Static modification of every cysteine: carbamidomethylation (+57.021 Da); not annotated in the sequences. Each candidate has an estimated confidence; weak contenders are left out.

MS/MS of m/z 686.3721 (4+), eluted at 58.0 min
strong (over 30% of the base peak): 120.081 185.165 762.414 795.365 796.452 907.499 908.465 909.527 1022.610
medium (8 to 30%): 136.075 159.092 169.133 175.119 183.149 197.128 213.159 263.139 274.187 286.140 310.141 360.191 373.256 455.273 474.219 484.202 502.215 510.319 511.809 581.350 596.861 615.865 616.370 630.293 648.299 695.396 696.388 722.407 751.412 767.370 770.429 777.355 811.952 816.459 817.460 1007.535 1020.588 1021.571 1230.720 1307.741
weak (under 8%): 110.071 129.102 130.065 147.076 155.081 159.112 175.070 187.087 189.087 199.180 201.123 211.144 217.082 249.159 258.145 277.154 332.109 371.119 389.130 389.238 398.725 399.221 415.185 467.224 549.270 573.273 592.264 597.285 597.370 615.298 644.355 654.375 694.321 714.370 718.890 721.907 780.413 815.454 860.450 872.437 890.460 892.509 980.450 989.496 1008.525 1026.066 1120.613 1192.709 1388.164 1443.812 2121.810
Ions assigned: 175.119 = y1 +R | 274.187 = y2 +V | 373.256 = y3 +V | 510.319 = y4 +H | 581.350 = y5 +A | 695.396 = y6 +N | 398.725 = y7^2+ +T | 909.527 = y8 +I | 455.273 = y8^2+ | 1022.610 = y9 +I | 511.809 = y9^2+ | 1192.709 = y11 +GL | 596.861 = y11^2+ | 1307.741 = y12 +D | 654.375 = y12^2+ | 718.890 = y13^2+ +E | 762.414 = y14^2+ +S | 811.952 = y15^2+ +V | 213.159 = b2 +LV | 860.450 = b9 | 1120.613 = b11 +FI | 892.509 = y8-NH3 | 185.165 = a2 | 169.133 = int(VP-CO) | 189.087 = int(SE-CO) | 197.128 = int(VP) | 217.082 = int(SE) | 263.139 = int(VY) | 286.140 = int(DGL) | 332.109 = int(SED) | 360.191 = int(PVY) | 389.130 = int(SEDG) | 399.221 = int(DGLI) | 415.185 = int(EDGL) | 110.071 = imm H | 120.081 = imm F | 136.075 = imm Y
Putative IDs:
  LVPVYSGSGFIVSEDGLIITNAHVVR [0.90]
Calculated monoisotopic mass: 2741.4752 Da | Error: -5.8 ppm | Explained intensity: 50% | Bond coverage: 16 of 25 | Source protein: Serine protease HTRA4 (HTRA4, P83105) | Species: Homo sapiens | Precursor neutral mass: 2741.459 Da | Order not fixed by the main ion series: L1-V2, P3-G9, F10-I11, G16-L17

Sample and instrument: Taxon: Homo sapiens. The protease here was trypsin. Fragmentation was done with HCD.